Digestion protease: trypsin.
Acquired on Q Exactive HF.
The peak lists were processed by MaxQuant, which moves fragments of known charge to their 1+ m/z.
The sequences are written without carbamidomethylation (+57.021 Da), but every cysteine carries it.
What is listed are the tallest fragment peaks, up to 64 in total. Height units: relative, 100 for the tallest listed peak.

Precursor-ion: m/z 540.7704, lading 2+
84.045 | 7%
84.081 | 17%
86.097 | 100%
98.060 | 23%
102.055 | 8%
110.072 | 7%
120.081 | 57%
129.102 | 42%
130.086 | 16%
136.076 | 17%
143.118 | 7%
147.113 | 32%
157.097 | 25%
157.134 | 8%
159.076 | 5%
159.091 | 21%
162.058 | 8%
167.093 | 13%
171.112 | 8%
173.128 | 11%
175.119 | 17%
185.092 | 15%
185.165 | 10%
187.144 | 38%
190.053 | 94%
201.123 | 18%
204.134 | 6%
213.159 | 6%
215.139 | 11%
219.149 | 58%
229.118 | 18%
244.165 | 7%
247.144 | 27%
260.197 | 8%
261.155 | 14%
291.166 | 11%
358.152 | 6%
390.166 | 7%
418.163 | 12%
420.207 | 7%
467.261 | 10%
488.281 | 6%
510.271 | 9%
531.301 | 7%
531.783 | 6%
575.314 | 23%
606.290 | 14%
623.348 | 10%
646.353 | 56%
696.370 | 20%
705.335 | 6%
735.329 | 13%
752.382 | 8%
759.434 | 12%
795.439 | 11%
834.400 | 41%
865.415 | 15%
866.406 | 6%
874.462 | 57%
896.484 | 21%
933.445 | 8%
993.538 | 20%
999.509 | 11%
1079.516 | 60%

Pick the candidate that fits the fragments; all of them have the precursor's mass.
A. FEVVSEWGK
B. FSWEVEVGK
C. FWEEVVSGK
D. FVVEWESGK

D fits best.

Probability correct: 99%
Peak annotations: 84.045 immonium E-H2O, 84.081 immonium K-NH3, 102.055 immonium E, 120.081 immonium F, 129.102 y1-H2O, 130.086 y1-NH3, 147.113 y1, 159.091 immonium W, 204.134 y2, 219.149 a2, 247.144 b2, 291.166 y3, 420.207 y4, 606.290 y5, 735.329 y6, 834.400 y7